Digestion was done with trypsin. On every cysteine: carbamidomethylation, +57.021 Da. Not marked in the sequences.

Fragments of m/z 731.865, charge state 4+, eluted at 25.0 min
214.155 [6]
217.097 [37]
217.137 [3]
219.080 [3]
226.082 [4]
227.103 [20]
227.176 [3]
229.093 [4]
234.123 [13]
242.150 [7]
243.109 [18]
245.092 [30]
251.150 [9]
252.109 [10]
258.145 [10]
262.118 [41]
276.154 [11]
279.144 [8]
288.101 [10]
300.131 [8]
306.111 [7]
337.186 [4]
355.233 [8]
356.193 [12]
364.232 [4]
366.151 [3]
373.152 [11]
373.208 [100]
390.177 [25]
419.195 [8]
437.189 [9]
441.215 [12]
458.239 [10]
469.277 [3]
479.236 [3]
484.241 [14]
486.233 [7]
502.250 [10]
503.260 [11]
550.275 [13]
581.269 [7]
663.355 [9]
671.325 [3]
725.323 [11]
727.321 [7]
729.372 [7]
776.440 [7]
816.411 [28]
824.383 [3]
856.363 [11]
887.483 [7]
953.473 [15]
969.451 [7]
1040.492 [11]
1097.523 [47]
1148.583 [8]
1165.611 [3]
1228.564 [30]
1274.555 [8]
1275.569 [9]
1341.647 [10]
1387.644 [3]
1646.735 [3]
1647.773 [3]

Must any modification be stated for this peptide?
No.

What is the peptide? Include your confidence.
FNQLLIHNNALSSMLMGSHSNIEPEK
Confidence: 0.99

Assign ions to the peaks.
- y3, 373.208
- y10, 1097.523
- b2, 262.118
- y11, 1228.564
- b2-NH3, 245.092
- y7, 816.411
- b3, 390.177
- internal-EP, 227.103
- internal-NQ, 243.109
- y8, 953.473
- y4-H2O, 484.241
- a2, 234.123
- internal-NQL, 356.193
- b3-NH3, 373.152
- y2, 276.154
- b4, 503.260
- y9, 1040.492
- y4, 502.250
- y2-H2O, 258.145
- y12, 1341.647
- internal-SSM-H2O, 288.101
- internal-HN, 252.109
- internal-HNNA, 437.189
- internal-IH, 251.150
- internal-QLL, 355.233
- internal-LSSM, 419.195
- internal-NNA, 300.131
- b10-NH3, 1148.583
- b4-NH3, 486.233
- y6, 729.372
- internal-QL, 242.150
- internal-SSM, 306.111
- internal-QL-CO, 214.155
- internal-NN, 229.093
- internal-LIH, 364.232
- internal-LL, 227.176
- b10, 1165.611
- internal-SM, 219.080
- y15, 1646.735
- internal-IHNN, 479.236
- y12++, 671.325
- internal-NQLL, 469.277
- internal-HNN, 366.151

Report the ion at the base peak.
m/z 373.208: y3, the last 3 residues (PEK), charge 1+.

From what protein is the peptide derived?
Cytotoxin associated protein A (cagA, A0A286P179, Helicobacter pylori), residues 294 to 319.

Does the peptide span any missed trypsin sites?
None present.